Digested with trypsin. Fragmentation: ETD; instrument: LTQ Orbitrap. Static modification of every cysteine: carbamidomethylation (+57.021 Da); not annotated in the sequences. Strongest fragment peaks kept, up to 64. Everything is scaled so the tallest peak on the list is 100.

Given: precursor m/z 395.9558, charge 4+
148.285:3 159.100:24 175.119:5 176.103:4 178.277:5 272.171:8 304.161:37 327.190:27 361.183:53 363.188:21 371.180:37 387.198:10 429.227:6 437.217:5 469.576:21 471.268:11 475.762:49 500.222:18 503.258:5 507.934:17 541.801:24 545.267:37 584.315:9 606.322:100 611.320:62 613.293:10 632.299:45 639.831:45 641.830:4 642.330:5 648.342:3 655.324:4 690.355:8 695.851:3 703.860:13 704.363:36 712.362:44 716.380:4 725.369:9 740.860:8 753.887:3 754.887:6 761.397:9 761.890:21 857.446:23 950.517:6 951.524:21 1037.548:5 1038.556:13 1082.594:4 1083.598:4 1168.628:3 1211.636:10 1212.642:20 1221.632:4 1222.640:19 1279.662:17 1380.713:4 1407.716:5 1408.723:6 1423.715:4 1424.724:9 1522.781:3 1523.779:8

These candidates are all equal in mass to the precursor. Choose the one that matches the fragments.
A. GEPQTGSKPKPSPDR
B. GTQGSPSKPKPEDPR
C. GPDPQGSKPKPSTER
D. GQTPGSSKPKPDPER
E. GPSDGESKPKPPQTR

Option B. The matched c and z ions number 7 for A, 27 for B, 5 for C, 19 for D and 4 for E.

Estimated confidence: 99%
Fragment matches:
  159.100 z1+
  175.119 y1+
  176.103 c2+
  272.171 y2+
  304.161 c3+
  361.183 c4+
  363.188 z6++
  371.180 z3+
  387.198 y3+
  429.227 c9++
  469.576 z13+++
  475.762 z8++
  500.222 z4+
  503.258 z14+++
  541.801 c11++
  545.267 c6+
  606.322 c12++
  611.320 z11++
  613.293 y5+
  632.299 c7+
  639.831 z12++
  703.860 z13++
  712.362 c14++
  725.369 z6+
  857.446 c9+
  950.517 z8+
  951.524 z8+H+
  1037.548 z9+
  1038.556 z9+H+
  1082.594 c11+
  1083.598 c11+ iso1
  1211.636 c12+
  1221.632 z11+
  1222.640 z11+H+
  1279.662 z12+H+
  1407.716 z13+H+
  1408.723 z13+H+ iso1
  1423.715 c14+
  1523.779 y14+